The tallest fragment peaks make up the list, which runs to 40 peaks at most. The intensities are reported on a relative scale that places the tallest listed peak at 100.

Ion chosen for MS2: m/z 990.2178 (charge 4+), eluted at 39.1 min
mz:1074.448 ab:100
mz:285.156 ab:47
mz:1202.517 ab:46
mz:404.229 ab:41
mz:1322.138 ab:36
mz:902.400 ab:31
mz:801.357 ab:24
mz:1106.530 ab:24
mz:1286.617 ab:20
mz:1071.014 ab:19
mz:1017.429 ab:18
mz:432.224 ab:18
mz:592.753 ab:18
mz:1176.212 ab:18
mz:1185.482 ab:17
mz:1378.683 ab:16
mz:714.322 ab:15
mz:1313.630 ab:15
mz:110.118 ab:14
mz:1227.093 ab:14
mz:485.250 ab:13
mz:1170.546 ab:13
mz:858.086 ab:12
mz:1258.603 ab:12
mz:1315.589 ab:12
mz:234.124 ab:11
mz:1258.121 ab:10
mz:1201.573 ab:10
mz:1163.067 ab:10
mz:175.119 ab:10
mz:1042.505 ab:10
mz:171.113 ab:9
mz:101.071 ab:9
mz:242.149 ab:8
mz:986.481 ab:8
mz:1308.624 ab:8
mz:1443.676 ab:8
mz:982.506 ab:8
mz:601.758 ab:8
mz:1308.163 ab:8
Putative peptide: LGNFPDDITADRVVAQHNYMSGLGALQGDTSNDYFR
Chance of being right: 90%
Modifications: none; Formula: C171H257N49O58S; Error: +0.8 ppm; Share of listed intensity explained: 78%; Backbone bonds with an ion: 15 of 35; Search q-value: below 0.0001; From protein: Prepilin-type N-terminal cleavage/methylation domain-containing protein (Amuc_0394, B2UNC1); Residues: 69-104; Organism: Akkermansia muciniphila; Neutral mass: 3956.842 Da; Residues the ladder does not order: L1-G2, P5-G22, N32-D33, Y34-F35
Fragment annotation: immonium Q = 101.071 | b2 = 171.113 | y1 = 175.119 | internal LQ = 242.149 | b3 = 285.156 | a4 = 404.229 | b4 = 432.224 | y3 = 485.250 | y10-H2O++ = 592.753 | y10++ = 601.758 | y5 = 714.322 | y6 = 801.357 | b24+++ = 858.086 | y7 = 902.400 | y8 = 1017.429 | y9 = 1074.448 | y32+++ = 1176.212 | y10-NH3 = 1185.482 | b22++ = 1201.573 | y10 = 1202.517 | b23++ = 1258.121 | b24++ = 1286.617 | b25-NH3++ = 1313.630 | y11 = 1315.589 | b25++ = 1322.138 | b26++ = 1378.683

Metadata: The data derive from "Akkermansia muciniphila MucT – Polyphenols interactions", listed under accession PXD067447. Taxonomy: Akkermansia muciniphila ATCC BAA-835. Recorded for this sample: strain: MucT (ATCC BAA-835); material: cells; medium: basal medium; treatment: vehicle control; time: 12 h. The protease here was trypsin. Fragmentation: HCD; instrument: Orbitrap Exploris 480.